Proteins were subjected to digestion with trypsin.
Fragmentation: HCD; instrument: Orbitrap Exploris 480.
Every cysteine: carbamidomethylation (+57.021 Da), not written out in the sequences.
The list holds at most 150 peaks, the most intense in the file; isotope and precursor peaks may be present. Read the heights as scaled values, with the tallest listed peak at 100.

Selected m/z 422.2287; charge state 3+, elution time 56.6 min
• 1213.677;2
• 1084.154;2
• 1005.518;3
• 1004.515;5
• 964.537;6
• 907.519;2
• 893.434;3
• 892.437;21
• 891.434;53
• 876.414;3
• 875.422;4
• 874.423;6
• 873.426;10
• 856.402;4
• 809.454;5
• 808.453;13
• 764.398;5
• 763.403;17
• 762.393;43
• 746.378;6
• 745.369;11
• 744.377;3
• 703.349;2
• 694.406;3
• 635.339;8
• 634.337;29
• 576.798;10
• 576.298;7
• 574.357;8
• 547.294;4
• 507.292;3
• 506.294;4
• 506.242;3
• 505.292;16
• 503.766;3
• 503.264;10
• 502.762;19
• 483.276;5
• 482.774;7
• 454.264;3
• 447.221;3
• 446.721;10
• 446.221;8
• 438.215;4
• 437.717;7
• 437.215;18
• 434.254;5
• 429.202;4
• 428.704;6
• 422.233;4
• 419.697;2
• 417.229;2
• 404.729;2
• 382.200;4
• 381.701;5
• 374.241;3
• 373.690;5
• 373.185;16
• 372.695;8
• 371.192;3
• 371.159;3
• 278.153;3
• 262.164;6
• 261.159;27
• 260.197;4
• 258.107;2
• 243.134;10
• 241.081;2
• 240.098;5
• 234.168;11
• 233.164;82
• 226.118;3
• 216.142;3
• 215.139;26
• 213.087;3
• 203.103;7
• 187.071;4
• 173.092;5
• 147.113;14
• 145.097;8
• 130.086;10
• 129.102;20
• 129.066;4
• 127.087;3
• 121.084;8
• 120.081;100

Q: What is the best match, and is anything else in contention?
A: IFIEQEMKAR
P(correct): 0.99

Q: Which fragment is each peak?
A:
- imm. F, 120.081
- imm. F isotope, 121.084
- internal IE-CO, 215.139
- internal IE-CO isotope, 216.142
- a2, 233.164
- a2 isotope, 234.168
- internal EQ-H2O, 240.098
- internal IE, 243.134
- internal EQ, 258.107
- b2, 261.159
- b2 isotope, 262.164
- internal IEQ, 371.192
- y6-H2O++, 372.695
- y6-NH3++, 373.185
- y6-NH3++ isotope, 373.690
- b3, 374.241
- y6++, 381.701
- y6++ isotope, 382.200
- y7-H2O++, 437.215
- y7-H2O++ isotope, 437.717
- y7-H2O++ 2nd isotope, 438.215
- y7++, 446.221
- y8++, 502.762
- y8++ isotope, 503.264
- y8++ 2nd isotope, 503.766
- y4, 505.292
- y4 isotope, 506.294
- y9++, 576.298
- y5, 634.337
- y5 isotope, 635.339
- y6-H2O, 744.377
- y6-NH3, 745.369
- y6-NH3 isotope, 746.378
- y6, 762.393
- b7-H2O, 873.426
- b7-H2O isotope, 874.423
- b7-H2O 2nd isotope, 875.422
- b7, 891.434
- b7 isotope, 892.437
- b7 2nd isotope, 893.434
- y8, 1004.515
- y8 isotope, 1005.518